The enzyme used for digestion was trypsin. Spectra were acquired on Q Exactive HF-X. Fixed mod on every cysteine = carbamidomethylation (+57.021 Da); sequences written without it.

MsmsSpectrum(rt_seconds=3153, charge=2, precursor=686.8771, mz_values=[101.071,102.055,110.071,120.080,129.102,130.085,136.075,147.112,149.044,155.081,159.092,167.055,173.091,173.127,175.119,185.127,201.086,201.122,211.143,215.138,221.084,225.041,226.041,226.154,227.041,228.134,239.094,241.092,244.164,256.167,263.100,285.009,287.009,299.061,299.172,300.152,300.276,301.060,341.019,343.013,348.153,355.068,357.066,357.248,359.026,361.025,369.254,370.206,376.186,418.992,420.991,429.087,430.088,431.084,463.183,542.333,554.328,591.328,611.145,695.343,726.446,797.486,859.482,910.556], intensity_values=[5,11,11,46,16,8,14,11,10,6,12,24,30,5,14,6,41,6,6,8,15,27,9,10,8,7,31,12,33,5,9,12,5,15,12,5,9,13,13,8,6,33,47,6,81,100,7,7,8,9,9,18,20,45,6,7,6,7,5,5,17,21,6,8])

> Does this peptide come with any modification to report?
No, there is none to report.

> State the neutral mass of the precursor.
The expression (m/z − 1.00728) × 2 evaluates to 1371.740 Da.

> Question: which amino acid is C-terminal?
K, lysine.

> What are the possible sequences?
AEFDLAALNALPK, 99%

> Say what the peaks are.
| m/z | ion |
|---|---|
| 120.080 | imm F |
| 201.086 | b2 |
| 244.164 | y2 |
| 173.091 | a2 |
| 797.486 | y8 |
| 726.446 | y7 |
| 129.102 | y1-18 |
| 299.172 | internal-ALN |
| 102.055 | imm E |
| 147.112 | y1 |
| 226.154 | y2-18 |
| 130.085 | y1-17 |
| 376.186 | internal-FDL |
| 370.206 | internal-AALN |
| 463.183 | b4 |
| 357.248 | y3 |
| 348.153 | b3 |
| 300.152 | internal-DLA |

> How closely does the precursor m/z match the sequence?
The m/z should be 686.8772 in theory, so the error is -0.1 ppm.